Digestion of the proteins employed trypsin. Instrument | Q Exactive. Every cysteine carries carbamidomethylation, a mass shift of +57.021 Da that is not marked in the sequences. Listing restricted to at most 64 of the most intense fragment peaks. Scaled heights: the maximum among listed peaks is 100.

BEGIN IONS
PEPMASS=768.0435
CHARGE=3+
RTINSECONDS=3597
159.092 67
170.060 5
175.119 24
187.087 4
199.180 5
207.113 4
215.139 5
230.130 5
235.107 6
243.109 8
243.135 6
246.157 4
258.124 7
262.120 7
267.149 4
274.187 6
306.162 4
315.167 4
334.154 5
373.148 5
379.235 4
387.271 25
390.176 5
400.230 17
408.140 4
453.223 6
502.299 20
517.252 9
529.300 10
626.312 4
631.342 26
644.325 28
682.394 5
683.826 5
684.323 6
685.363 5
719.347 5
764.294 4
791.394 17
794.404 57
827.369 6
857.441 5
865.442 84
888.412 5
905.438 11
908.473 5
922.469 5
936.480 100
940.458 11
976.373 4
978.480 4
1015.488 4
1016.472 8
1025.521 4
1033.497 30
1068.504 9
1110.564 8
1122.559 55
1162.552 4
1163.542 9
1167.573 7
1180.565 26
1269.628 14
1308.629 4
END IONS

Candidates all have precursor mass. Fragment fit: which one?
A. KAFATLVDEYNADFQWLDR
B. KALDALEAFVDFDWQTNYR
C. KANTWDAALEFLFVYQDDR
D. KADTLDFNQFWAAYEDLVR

Choice D (KADTLDFNQFWAAYEDLVR). Per candidate, the matched b and y ions number 1 for A, 1 for B, 1 for C and 21 for D.

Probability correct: 0.99
Matched peaks: 159.092: imm. W | 175.119: y1 | 207.113: int. AY-CO | 215.139: int. TL | 230.130: int. WA-CO | 235.107: int. AY | 243.109: int. NQ | 258.124: int. WA | 262.120: int. FN | 274.187: y2 | 306.162: int. FW-CO | 315.167: b3 | 334.154: int. FW | 387.271: y3 | 390.176: int. FNQ | 408.140: int. YED | 453.223: b8²⁺ | 502.299: y4 | 517.252: b9²⁺ | 529.300: b5 | 626.312: b6-H2O | 631.342: y5 | 644.325: b6 | 683.826: b11²⁺ | 684.323: b11²⁺ M+1 | 719.347: b12²⁺ | 791.394: b7 | 794.404: y6 | 865.442: y7 | 888.412: b8-NH3 | 905.438: b8 | 936.480: y8 | 1015.488: b9-H2O | 1016.472: b9-NH3 | 1033.497: b9 | 1122.559: y9 | 1162.552: b10-H2O | 1163.542: b10-NH3 | 1180.565: b10 | 1269.628: y10